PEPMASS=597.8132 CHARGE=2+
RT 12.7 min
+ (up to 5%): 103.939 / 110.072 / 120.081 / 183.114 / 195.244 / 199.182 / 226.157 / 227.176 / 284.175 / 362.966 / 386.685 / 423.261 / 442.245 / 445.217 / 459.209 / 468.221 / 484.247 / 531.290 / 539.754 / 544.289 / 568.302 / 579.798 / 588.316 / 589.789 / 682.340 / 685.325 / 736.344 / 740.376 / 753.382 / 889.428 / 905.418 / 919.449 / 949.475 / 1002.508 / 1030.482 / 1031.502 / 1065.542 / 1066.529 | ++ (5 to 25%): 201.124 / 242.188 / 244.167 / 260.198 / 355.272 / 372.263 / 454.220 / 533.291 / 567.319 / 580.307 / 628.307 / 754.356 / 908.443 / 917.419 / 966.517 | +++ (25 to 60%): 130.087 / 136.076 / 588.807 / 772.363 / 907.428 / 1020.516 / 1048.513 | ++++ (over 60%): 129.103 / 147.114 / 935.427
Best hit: EVGRADGSYIK (99%)
Molecular formula: C51H83N15O18; Precursor error: +6.5 ppm; Bonds covered: 8 of 10; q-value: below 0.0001; Measured neutral mass: 1193.612 Da
Peaks accounted for: 129.103: y1-H2O; 130.087: y1-NH3; 136.076: imm. Y; 147.114: y1; 201.124: a2; 242.188: y2-H2O; 260.198: y2; 386.685: b8(2+); 423.261: y3; 442.245: b4; 459.209: b9-H2O(2+); 468.221: b9(2+); 533.291: y10(2+); 567.319: y5; 588.807: precursor-H2O(2+); 628.307: b6; 682.340: y6; 685.325: b7; 753.382: y7; 754.356: b8-H2O; 772.363: b8; 907.428: a9; 917.419: b9-H2O; 935.427: b9; 949.475: y9-NH3; 1020.516: a10; 1048.513: b10

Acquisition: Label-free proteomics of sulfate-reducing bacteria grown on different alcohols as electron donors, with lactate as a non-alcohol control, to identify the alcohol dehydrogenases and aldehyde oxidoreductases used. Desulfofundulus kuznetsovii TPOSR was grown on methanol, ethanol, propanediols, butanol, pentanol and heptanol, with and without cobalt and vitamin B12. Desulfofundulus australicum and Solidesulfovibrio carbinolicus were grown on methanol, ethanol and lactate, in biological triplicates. Conditions of this sample: material: cells; genotype: wild type; treatment: electron donor: methanol; dose: 20 mM; medium: sulfate basal medium with cobalt and vitamin B12; time: mid-exponential phase. Protein cleavage by trypsin. Instrument used: Orbitrap Exploris 480. Fragmentation used: HCD.